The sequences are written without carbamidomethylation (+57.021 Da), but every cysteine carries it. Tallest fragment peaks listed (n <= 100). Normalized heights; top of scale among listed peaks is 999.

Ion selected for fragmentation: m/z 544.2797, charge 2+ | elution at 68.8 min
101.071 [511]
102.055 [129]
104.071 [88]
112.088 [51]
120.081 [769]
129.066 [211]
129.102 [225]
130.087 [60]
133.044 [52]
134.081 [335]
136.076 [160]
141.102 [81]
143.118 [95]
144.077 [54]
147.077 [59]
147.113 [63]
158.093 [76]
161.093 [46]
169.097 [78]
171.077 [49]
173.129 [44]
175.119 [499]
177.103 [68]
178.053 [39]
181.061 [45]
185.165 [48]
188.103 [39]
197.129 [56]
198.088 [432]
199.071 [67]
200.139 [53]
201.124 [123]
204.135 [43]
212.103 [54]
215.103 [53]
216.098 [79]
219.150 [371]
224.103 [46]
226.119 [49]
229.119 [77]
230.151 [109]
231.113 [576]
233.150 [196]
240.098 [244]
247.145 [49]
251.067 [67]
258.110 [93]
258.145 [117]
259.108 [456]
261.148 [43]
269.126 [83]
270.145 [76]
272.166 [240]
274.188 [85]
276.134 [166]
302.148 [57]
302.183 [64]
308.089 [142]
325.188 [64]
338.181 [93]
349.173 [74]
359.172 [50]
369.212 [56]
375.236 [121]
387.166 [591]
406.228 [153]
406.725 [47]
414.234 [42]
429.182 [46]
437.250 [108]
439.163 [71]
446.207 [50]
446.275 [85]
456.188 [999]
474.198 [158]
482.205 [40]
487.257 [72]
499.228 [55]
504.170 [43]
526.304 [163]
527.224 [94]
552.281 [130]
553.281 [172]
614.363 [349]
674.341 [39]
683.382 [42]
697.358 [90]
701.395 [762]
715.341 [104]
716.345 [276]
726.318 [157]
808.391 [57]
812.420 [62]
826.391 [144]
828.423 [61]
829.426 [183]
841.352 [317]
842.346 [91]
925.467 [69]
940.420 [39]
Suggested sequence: [-17.0265]-QFQSAPATVR (secure)
PTMs: cyclisation to pyroglutamate on the N-terminus
Error: -0.9 ppm
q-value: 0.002
Protein match: Protein PRRC2C (PRRC2C, Q9Y520)
Residues whose order the peaks leave open: Q1-F2
Annotation: 456.188 is b4-H2O | 120.081 is imm(F) | 701.395 is y7 | 387.166 is b3 | 231.113 is a2 | 101.071 is imm(Q) | 175.119 is y1 | 259.108 is b2 | 198.088 is internal QS-H2O | 614.363 is y6 | 272.166 is y5^2 | 276.134 is internal FQ | 526.304 is y5-NH3 | 474.198 is b4 | 406.228 is y8-H2O^2 | 201.124 is internal TV | 375.236 is y3 | 527.224 is b5-H2O | 446.275 is y4 | 274.188 is y2 | 141.102 is internal AP-CO | 216.098 is internal QS | 169.097 is internal AP | 270.145 is internal PAT | 158.093 is y1-NH3 | 812.420 is y8-NH3 | 369.212 is internal PATV | 112.088 is imm(R-NH3) | 359.172 is a3 | 446.207 is a4 | 173.129 is internal TV-CO | 683.382 is y7-H2O | 188.103 is internal QS-CO

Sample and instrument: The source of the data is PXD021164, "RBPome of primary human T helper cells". The sample analysed here came from Homo sapiens. Experimental condition: material: CD4+ T helper cells (TH0 culture); treatment: UV crosslinking; extract: oligo-dT RNA interactome capture eluate, RNase treated. Proteolysis: trypsin. MS2 spectra: HCD, acquired on Q Exactive HF.